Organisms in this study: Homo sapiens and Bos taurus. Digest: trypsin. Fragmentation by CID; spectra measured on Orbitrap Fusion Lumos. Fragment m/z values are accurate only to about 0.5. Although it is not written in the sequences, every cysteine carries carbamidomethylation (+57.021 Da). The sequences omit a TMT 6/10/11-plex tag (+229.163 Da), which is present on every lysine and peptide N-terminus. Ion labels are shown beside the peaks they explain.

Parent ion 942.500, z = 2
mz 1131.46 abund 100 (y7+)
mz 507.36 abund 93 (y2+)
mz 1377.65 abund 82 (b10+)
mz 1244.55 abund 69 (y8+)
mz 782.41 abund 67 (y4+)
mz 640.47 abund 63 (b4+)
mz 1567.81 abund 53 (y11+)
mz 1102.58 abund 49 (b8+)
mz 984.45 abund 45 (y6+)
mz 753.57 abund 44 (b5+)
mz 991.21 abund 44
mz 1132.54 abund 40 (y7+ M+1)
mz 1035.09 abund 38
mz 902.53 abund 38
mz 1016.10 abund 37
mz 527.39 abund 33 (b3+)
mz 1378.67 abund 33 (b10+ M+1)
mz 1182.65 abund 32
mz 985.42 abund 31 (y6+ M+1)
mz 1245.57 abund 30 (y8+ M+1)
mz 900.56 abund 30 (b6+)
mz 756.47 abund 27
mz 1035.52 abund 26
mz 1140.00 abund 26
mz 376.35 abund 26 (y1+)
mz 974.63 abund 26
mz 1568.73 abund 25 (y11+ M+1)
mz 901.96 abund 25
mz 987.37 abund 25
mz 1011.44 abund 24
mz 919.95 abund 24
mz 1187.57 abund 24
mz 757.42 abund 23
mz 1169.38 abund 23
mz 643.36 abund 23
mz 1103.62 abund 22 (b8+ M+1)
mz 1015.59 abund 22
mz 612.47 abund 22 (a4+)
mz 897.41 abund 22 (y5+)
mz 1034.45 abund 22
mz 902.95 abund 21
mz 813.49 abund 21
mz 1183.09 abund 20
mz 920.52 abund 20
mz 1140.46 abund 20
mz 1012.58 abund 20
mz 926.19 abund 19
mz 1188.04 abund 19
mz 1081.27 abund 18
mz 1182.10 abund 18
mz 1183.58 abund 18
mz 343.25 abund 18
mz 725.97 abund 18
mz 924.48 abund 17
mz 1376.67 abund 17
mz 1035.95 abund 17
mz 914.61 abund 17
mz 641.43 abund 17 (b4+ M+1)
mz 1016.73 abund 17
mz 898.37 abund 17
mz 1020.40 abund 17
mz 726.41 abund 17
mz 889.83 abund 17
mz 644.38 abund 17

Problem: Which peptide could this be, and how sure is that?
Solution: SPLIIFSDCDMK - 99%

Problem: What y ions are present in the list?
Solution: y1, y2, y4, y5, y6, y7, y8 and y11.

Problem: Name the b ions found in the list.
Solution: b3, b4, b5, b6, b8 and b10.

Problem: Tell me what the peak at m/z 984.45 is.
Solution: m/z 984.45 corresponds to y6+, i.e. the last 6 residues (SDCDMK), charge 1+.